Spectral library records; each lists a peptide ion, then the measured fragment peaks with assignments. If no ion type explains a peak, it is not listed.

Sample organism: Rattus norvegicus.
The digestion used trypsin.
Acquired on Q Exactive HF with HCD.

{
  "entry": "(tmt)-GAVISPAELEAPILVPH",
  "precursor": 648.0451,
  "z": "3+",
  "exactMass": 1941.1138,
  "mass": [102.056,110.072,156.077,230.171,235.120,253.130,298.140,324.228,338.214,352.198,358.228,385.172,423.296,457.298,465.283,570.382,639.405,657.415,675.422,746.459,825.506,954.547],
  "int": [154,187,265,277,332,999,381,235,122,96,62,89,115,254,59,426,276,748,150,62,182,478],
  "ion": ["imm E","imm H","y1","intact tag","y2-H2O","y2","int. PAE","int. PIL","y6^2","y3","b2","int. SPAE","int. PILV","b3","y4","b4","b5-H2O","b5","y6","y7","b7","b8"]
}
Chance of being right: 99%

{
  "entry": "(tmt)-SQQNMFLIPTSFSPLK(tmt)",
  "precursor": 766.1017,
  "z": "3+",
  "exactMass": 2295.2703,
  "mass": [104.053,120.081,171.113,181.097,199.108,230.171,268.130,286.141,293.710,376.276,445.267,489.361,520.241,553.330,573.322,586.414,673.447,687.364,805.472,818.401,907.550,965.472,1008.593,1050.569,1078.558,1087.643,1105.648,1191.642],
  "int": [162,778,121,87,191,183,190,68,85,553,56,133,95,150,90,999,531,349,148,551,157,681,72,55,786,76,825,502],
  "ion": ["imm M","imm F","int. PT-CO","int. PT-H2O","int. PT","intact tag","int. PTS-H2O","int. PTS","y3^2","y1","b2","y2","int. PTSFS","y8^2","b3","y3","y4","b4","y12^2","b5","y6","b6","y7","a7","b7","y8-H2O","y8","b8"]
}
Chance of being right: 99%

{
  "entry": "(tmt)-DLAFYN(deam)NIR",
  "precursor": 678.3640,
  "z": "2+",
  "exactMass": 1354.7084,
  "mass": [120.081,136.076,158.092,175.119,230.171,271.177,288.203,345.197,385.215,402.246,430.287,458.279,529.320,676.384,827.394,839.448,898.448,954.472,1011.510,1068.519],
  "int": [89,277,79,624,768,68,999,508,56,527,260,206,304,476,82,121,150,327,224,500],
  "ion": ["imm F","imm Y","y1-NH3","y1","intact tag","y2-NH3","y2","b1","y3-NH3","y3","a2","b2","b3","b4","y6","b5","y7","b6","y8","b7"]
}
Chance of being right: 98%